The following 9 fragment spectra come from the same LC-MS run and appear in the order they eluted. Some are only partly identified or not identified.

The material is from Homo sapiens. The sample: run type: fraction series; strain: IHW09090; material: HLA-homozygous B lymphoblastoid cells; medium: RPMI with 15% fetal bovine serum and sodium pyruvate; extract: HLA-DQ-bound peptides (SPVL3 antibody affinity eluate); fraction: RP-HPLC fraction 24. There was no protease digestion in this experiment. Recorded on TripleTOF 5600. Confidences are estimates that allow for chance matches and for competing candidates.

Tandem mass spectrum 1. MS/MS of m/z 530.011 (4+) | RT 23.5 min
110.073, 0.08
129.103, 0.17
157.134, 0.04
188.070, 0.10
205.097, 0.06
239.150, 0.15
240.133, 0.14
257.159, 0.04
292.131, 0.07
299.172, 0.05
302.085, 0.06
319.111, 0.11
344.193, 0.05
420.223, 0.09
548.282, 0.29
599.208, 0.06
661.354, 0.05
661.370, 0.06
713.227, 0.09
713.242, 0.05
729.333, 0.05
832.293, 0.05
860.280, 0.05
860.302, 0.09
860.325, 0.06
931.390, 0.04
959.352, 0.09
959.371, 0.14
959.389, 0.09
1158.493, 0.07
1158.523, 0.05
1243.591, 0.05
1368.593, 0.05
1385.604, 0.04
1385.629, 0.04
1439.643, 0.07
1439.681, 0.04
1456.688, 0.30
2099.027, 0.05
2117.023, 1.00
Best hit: LVMGFIACHCMHILVKCAQ
Conf.: low, 60%
Observed mass: 2116.015 Da
Fragment ions: 110.073 is immonium H, 548.282 is b5, 661.370 is b6, 1368.593 is y12-NH3, 1385.629 is y12, 1439.643 is y13-NH3, 1456.688 is b13, 2117.023 is parent

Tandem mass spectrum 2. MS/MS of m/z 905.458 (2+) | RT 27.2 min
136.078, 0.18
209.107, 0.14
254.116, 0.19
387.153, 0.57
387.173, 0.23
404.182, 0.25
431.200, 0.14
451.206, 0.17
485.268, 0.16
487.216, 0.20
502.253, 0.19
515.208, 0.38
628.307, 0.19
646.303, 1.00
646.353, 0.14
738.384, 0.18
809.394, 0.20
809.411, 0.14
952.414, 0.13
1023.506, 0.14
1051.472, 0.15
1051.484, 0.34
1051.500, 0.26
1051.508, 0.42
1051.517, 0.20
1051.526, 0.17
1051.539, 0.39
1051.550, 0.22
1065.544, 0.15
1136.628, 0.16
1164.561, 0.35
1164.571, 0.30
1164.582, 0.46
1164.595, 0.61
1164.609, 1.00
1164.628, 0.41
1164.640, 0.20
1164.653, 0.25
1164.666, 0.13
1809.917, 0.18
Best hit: VPFWAHAGNAIPSSDQI
Conf.: high, 90%
Chemical formula: C83H120N22O24
Organism: Homo sapiens
Observed mass: 1808.901 Da
Order not shown by the fragments: V1-A7, G8-A10, P12-I17
Fragment ions: 387.153 is internal-PSSD, 515.208 is internal-PSSDQ, 646.303 is y6, 809.411 is b7, 1051.508 is b10, 1164.595 is b11

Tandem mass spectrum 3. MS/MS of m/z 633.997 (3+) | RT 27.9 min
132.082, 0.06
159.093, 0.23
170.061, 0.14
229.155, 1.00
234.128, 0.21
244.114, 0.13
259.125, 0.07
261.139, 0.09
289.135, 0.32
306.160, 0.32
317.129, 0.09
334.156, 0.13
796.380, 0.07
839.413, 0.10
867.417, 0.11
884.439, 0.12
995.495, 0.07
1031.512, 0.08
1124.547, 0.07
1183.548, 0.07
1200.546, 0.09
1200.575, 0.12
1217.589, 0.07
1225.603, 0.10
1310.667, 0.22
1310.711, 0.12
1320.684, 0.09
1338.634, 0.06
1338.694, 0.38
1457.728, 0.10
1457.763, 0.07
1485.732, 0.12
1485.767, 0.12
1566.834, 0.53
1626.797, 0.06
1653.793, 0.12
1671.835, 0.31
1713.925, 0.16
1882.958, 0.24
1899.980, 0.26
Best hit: WFGFYRSGQAKETIPL
Conf.: high, 90%
Chemical formula: C91H130N22O23
Organism: Homo sapiens
Observed mass: 1898.969 Da
Order not shown by the fragments: W1-F2, G3-I14, P15-L16
Fragment ions: 159.093 is immonium W, 229.155 is y2, 306.160 is a2, 334.156 is b2, 1566.834 is y14, 1671.835 is b14, 1899.980 is parent

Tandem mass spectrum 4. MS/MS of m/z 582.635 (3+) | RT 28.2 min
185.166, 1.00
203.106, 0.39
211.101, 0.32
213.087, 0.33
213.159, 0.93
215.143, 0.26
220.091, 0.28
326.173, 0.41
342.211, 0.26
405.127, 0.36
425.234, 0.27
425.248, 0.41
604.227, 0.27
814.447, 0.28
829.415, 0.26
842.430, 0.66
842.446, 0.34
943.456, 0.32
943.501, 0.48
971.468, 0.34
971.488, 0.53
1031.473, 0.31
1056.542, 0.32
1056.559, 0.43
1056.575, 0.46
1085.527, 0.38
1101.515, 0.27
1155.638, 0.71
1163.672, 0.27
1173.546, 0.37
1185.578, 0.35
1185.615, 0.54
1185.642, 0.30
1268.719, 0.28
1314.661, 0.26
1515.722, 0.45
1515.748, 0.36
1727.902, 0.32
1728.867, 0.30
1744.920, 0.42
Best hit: LVETIAATAREIEENS
Conf.: high, 90%
Chemical formula: C73H124N20O29
Organism: Homo sapiens
Observed mass: 1744.883 Da
Order not shown by the fragments: L1-V2, E3-E11, N15-S16
Fragment ions: 185.166 is a2, 213.159 is b2, 220.091 is y2, 425.234 is b4-H2O, 1031.473 is y9-NH3, 1101.515 is y10-H2O, 1155.638 is b11, 1173.546 is y11-NH3, 1268.719 is b12, 1515.722 is y14-H2O

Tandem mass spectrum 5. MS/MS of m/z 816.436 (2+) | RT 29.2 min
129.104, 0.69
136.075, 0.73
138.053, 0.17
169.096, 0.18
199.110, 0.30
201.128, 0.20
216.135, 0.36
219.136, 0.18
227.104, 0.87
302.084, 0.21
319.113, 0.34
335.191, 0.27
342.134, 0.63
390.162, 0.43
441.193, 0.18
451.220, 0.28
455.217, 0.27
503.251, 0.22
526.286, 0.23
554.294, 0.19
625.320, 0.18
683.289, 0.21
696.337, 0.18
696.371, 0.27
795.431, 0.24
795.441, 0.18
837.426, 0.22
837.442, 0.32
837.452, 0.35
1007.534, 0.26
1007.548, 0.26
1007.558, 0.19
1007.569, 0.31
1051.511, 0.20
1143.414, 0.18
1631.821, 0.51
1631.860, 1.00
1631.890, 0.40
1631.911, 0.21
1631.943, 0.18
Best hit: VPEDLAGLPEYLSKT
Conf.: high, 90%
Chemical formula: C74H118N16O25
Organism: Homo sapiens
Observed mass: 1630.857 Da
Order not shown by the fragments: V1-D4, L5-A6, G7-L8, P9-L12, S13-T15
Fragment ions: 136.075 is immonium Y, 335.191 is y3, 441.193 is b4, 625.320 is b6, 795.431 is b8, 837.442 is y7, 1007.534 is y9, 1631.860 is parent

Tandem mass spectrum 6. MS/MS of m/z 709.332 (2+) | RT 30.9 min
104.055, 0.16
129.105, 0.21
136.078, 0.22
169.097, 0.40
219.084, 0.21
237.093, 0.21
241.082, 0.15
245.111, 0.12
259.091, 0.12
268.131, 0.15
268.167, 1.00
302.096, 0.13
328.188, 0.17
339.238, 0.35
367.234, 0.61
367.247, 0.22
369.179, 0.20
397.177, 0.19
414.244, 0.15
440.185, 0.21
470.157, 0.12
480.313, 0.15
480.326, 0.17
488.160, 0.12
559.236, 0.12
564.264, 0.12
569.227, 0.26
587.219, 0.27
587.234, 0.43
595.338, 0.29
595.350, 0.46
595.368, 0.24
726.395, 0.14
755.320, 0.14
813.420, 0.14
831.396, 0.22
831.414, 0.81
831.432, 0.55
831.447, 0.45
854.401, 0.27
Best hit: GDEEGVPAVVIDMS
Conf.: high, 90%
Chemical formula: C59H96N14O24S
Organism: Homo sapiens
Observed mass: 1416.649 Da
Order not shown by the fragments: G1-E3, E4-G5, P7-A8, V10-D12, M13-S14
Fragment ions: 104.055 is immonium M, 219.084 is y2-H2O, 237.093 is y2, 268.167 is internal-VPA, 302.096 is b3, 328.188 is internal-VID, 367.234 is internal-VPAV, 470.157 is b5-H2O, 488.160 is b5, 559.236 is a6, 564.264 is y5, 569.227 is b6-H2O, 587.234 is b6, 595.350 is internal-PAVVID, 755.320 is b8, 813.420 is y8-H2O, 831.432 is y8, 854.401 is b9

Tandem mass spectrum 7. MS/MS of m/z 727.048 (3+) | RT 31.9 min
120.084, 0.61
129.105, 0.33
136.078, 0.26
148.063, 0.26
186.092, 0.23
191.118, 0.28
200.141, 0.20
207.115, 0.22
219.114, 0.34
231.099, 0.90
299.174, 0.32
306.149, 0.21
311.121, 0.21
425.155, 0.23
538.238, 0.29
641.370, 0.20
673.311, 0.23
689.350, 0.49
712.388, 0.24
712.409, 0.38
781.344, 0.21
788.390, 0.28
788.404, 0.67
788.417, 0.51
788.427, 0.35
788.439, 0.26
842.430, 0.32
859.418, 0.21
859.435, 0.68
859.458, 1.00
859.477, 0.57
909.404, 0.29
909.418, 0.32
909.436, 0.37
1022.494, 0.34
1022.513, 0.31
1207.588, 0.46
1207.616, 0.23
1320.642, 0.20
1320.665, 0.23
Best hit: FASFEAQGALANIAVDKANLE
Conf.: very high, 99%
Chemical formula: C97H151N25O32
Organism: Homo sapiens
Observed mass: 2178.122 Da
Order not shown by the fragments: F1-A2, F4-Q7, G8-A9, A11-N12, D16-L20
Fragment ions: 120.084 is immonium F, 148.063 is y1, 191.118 is a2, 219.114 is b2, 299.174 is internal-LAN, 306.149 is b3, 689.350 is y6, 781.344 is b7, 788.417 is y7, 842.430 is y8-NH3, 859.458 is y8, 909.404 is b9, 1022.494 is b10, 1207.588 is b12, 1320.665 is b13

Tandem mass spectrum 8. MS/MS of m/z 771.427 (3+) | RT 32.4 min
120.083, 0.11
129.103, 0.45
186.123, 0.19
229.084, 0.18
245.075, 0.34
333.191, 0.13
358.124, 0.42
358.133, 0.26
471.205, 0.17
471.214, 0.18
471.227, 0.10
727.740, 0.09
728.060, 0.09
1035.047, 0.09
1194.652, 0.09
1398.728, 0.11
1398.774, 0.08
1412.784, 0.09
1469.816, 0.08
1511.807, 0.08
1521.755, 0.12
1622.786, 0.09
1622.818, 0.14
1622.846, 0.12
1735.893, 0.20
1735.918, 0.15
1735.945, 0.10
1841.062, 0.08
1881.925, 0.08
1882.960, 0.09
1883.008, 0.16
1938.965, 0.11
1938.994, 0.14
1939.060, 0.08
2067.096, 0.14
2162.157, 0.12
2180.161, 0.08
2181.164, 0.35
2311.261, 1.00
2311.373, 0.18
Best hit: [+42.0106]-ADEIAKAQVARPGGDTIFGKII
Conf.: high, 90%
Chemical formula: C103H170N28O32
Organism: Homo sapiens
Observed mass: 2311.259 Da
Order not shown by the fragments: A1-D2, A5-D15, G19-I21
Fragment ions: 120.083 is immonium F, 229.084 is b2, 333.191 is internal-FGK, 358.124 is b3, 471.205 is b4, 1521.755 is b15, 1622.818 is b16, 1735.893 is b17, 1882.960 is b18, 2181.164 is b21

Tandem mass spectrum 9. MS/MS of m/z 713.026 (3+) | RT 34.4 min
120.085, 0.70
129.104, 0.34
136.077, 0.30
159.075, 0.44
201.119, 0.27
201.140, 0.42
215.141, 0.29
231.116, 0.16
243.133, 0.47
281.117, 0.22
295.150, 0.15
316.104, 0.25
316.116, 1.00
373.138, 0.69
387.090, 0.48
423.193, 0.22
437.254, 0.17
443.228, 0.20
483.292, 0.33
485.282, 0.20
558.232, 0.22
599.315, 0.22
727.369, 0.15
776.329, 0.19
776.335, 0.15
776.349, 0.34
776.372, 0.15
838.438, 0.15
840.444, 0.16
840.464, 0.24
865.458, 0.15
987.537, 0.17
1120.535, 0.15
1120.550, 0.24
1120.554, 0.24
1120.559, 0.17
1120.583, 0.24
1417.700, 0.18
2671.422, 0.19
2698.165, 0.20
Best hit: DAELEFAIQPNTTGKQLFD
Conf.: high, 90%
Chemical formula: C95H145N23O33
Observed mass: 2136.056 Da
Order not shown by the fragments: D1-E3, L4-E5, F6-A7, I8-Q9, P10-L17, F18-D19
Fragment ions: 159.075 is a2, 281.117 is y2, 316.116 is b3, 558.232 is b5, 599.315 is internal-PNTTGK, 776.349 is b7, 1120.559 is y10